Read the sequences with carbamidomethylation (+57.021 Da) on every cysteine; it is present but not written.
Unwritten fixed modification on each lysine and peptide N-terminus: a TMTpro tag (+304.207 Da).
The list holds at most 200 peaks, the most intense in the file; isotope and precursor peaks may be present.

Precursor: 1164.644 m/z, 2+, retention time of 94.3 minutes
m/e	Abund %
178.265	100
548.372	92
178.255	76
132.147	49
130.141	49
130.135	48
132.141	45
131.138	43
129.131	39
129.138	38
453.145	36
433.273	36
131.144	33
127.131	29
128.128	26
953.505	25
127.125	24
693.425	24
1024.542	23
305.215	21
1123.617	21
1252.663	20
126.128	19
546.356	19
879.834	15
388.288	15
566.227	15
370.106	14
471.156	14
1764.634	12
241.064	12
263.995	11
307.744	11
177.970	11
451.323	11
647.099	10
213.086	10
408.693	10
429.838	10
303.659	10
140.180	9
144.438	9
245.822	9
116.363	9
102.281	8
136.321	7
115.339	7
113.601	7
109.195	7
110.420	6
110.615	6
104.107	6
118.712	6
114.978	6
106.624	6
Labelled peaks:
- y1, 451.323
- y2, 548.372
- b1, 433.273
- b2, 546.356
- b3, 693.425
- b5, 953.505
- b6, 1024.542
- b7, 1123.617
- b8, 1252.663
- cleaved tag, 305.215
- reporter, 126.128
- reporter, 127.125
- reporter, 127.131
- reporter, 128.128
- reporter, 129.131
- reporter, 129.138
- reporter, 130.135
- reporter, 130.141
- reporter, 131.138
- reporter, 131.144
- reporter, 132.141
- reporter, 132.147
First choice: QLFMEAVEQSEALPK (prob. 0.99)
Backbone bonds with an ion: 9 of 14 | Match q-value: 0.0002 | Protein: Transport and Golgi organization 2 homolog (Tango2, P54797) | Residues: 172-186 | Neutral mass: 2327.273 Da

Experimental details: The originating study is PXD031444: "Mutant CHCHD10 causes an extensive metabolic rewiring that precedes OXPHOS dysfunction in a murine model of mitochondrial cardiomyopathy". The biological source of the sample is Mus musculus. Conditions of this sample: material: heart. Proteolytic enzyme: trypsin. Instrument = Orbitrap Fusion Lumos; fragmentation = HCD.